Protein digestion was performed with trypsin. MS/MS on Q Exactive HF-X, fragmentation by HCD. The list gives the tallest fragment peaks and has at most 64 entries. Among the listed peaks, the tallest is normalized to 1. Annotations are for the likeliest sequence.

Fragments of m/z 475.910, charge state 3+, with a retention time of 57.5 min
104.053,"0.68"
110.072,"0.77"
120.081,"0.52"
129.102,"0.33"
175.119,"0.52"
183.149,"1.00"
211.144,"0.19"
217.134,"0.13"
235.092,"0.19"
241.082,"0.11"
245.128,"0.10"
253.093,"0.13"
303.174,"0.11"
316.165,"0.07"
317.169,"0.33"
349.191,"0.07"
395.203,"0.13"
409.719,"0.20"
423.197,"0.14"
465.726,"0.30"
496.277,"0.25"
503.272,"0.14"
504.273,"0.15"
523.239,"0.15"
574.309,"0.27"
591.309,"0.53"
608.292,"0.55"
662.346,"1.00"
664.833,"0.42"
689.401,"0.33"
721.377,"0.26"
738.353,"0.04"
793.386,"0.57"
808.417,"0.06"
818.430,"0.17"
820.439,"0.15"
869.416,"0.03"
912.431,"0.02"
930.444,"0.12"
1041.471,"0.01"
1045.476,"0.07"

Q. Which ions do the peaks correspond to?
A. {"y1": 175.119, "y4": 504.273, "y5": 591.309, "y6": 662.346, "y7": 793.386, "y8": 930.444, "y8++": 465.726, "y9": 1045.476, "y9++": 523.239, "y11++": 608.292, "y12++": 664.833, "b2": 211.144, "b5": 496.277, "b6++": 317.169, "y8-H2O": 912.431, "a2": 183.149, "int. DH": 253.093, "int. GLDH": 423.197, "immonium M": 104.053, "immonium H": 110.072}

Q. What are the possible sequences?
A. PLGLDHMASSIER
Match confidence: secure, 99%
Next best: none close

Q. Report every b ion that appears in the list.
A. b2, b5 and b6.

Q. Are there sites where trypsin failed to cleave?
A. Zero missed sites.

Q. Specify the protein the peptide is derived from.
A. Heterogeneous nuclear ribonucleoprotein M (Hnrnpm, Q9D0E1), residues 458 to 470.